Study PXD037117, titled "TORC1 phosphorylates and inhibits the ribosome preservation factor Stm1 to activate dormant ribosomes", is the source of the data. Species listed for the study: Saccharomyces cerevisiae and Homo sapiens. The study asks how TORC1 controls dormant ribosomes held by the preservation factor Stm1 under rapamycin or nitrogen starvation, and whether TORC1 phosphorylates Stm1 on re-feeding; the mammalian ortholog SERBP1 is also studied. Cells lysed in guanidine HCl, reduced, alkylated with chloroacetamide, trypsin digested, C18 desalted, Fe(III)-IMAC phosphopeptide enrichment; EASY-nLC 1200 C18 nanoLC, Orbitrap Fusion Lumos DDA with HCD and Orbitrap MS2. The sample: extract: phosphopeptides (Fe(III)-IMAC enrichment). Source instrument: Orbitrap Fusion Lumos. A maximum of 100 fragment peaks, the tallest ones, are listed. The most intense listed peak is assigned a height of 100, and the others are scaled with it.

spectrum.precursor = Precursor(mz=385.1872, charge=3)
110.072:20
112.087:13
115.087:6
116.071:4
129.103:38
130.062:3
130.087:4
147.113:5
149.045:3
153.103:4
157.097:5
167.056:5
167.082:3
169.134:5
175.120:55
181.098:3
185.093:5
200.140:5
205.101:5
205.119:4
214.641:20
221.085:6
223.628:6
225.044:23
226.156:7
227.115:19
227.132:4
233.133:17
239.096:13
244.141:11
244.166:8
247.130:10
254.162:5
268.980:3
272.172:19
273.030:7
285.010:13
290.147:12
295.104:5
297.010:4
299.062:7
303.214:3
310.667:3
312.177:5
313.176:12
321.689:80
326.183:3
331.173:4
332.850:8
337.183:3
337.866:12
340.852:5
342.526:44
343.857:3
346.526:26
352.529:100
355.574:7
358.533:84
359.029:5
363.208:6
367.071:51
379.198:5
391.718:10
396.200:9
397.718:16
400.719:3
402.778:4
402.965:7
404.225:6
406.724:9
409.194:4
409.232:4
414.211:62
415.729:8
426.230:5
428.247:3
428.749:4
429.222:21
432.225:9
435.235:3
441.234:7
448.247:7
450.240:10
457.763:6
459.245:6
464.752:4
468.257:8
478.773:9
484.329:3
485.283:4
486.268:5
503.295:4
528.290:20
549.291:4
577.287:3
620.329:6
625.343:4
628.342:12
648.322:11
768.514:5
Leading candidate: RQEIRES(+79.97)R, probability 99%
Modifications: phosphorylation on S7 | Elemental formula: C42H77N18O18P | Calculated monoisotopic mass: 1152.5401 Da | Precursor error: -0.3 ppm | Explained intensity: 31% | Backbone bonds with an ion: 3 of 7 | Precursor neutral mass: 1152.540 Da
Peak annotations: 352.529 [precursor-H3PO4^3+], 321.689 [y5-H3PO4^2+], 414.211 [b3], 175.120 [y1], 397.718 [b6-H2O^2+], 112.087 [imm R-NH3], 244.141 [y2-H3PO4], 450.240 [y7-H3PO4^2+], 396.200 [b3-H2O], 406.724 [b6^2+], 441.234 [b7-H3PO4^2+], 379.198 [precursor-H2O^3+]